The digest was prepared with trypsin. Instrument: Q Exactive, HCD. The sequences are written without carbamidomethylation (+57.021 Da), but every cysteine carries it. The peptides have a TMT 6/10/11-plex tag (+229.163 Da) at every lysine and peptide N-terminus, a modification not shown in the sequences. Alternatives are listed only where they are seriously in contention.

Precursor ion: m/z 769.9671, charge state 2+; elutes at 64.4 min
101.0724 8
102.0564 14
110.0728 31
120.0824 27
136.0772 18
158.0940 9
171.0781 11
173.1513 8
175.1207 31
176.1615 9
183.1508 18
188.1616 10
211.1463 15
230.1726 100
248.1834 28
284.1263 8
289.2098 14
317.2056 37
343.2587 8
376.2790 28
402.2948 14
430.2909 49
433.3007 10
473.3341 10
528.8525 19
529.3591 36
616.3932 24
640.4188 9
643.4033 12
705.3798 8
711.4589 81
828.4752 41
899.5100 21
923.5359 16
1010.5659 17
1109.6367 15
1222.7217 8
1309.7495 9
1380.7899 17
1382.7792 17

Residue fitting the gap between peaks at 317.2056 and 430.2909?
For a gap of 113.0853, the match is leucine or isoleucine (L/I), with residue mass 113.0841.

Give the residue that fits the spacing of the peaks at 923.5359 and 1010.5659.
The match is serine (S): gap 87.0300, residue mass 87.0320.

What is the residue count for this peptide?
13 residues.

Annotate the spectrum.
y1 +R: 175.1207
y6: 640.4188
y7 +A: 711.4589
y9 +PD: 923.5359
y10 +S: 1010.5659
y12 +LV: 1222.7217
b1 +S: 317.2056
b2 +L: 430.2909
b3 +V: 529.3591
b4 +S: 616.3932
b6 +PD: 828.4752
b7 +A: 899.5100
b9 +PL: 1109.6367
y1-NH3: 158.0940
a1: 289.2098
a2: 402.2948
internal PL-CO: 183.1508
internal PL: 211.1463
internal PDA: 284.1263
whole tag: 230.1726

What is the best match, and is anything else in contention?
1) SLVSPDAPLVGVR, firm